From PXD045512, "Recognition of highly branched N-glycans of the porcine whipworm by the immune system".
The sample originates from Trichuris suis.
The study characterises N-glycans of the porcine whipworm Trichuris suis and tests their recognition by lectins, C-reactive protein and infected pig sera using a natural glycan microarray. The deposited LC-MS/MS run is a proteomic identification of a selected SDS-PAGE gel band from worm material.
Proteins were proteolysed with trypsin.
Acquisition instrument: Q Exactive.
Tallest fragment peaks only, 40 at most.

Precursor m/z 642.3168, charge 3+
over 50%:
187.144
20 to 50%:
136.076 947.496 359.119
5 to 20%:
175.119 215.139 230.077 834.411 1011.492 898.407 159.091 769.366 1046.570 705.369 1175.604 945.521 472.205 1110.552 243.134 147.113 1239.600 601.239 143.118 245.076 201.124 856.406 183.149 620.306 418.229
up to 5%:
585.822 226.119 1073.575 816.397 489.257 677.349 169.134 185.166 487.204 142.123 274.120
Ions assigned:
mz,ion
175.119,y1
187.144,a2
215.139,b2
230.077,internal ND
243.134,internal EL
245.076,internal DE
359.119,internal NDE
472.205,internal LNDE
487.204,internal DELE
620.306,y10++
705.369,y6-CH4SO
769.366,y6
834.411,y7-CH4SO
898.407,y7
947.496,y8-CH4SO
1011.492,y8
1046.570,y9-CH4SO
1110.552,y9
1175.604,y10-CH4SO
1239.600,y10
Leading candidate: TLNDELEVIEGM(+15.99)KFDR (prob. 90%)
Modifications: oxidation on M12
Precursor mass error: +2.0 ppm
Cleavages seen: 7 of 15
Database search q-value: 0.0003
Order not fixed by the main ion series: T1-L2, N3-L6, G11-D15